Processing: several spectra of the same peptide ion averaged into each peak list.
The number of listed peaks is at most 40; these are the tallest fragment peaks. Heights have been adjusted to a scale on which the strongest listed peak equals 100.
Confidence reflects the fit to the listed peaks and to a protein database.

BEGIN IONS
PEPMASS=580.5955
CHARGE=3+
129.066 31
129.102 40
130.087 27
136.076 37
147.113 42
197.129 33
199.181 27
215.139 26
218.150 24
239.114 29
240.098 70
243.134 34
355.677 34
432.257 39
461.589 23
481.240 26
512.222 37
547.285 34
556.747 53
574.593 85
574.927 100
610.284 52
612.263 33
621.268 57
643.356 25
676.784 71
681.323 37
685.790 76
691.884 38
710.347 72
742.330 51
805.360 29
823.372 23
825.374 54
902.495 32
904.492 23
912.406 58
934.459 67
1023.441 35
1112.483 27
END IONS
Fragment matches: 129.102 (y1-H2O), 130.087 (y1-NH3), 136.076 (imm. Y), 147.113 (y1), 215.139 (internal IE-CO), 239.114 (b2-H2O), 240.098 (b2-NH3), 243.134 (internal IE), 355.677 (y5++), 432.257 (y3), 481.240 (b4-H2O), 512.222 (y8-H2O++), 547.285 (y4), 556.747 (y9++), 574.593 (parent-H2O+++), 574.927 (parent-H2O+++ isotope), 610.284 (b5-H2O), 612.263 (y10-H2O++), 621.268 (y10++), 676.784 (y11-H2O++), 681.323 (b6-H2O), 685.790 (y11++), 710.347 (y5), 742.330 (y12++), 825.374 (y6), 912.406 (y7), 1023.441 (y8-H2O), 1112.483 (y9)
Candidate sequences:
#1 QQIEEAT(fo)SDYDREK 90%
#2 QQIEEATS(fo)DYDREK 5%
The peaks do not settle the modification site.
Modified residues: formylation on T7
Share of listed intensity explained: 78%
Protein: Chaperonin GroEL (groEL, P0A6F5)
Residues: 351-364
Species: Escherichia coli

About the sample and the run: The sample is from Escherichia coli. MS2 fragmentation method: HCD.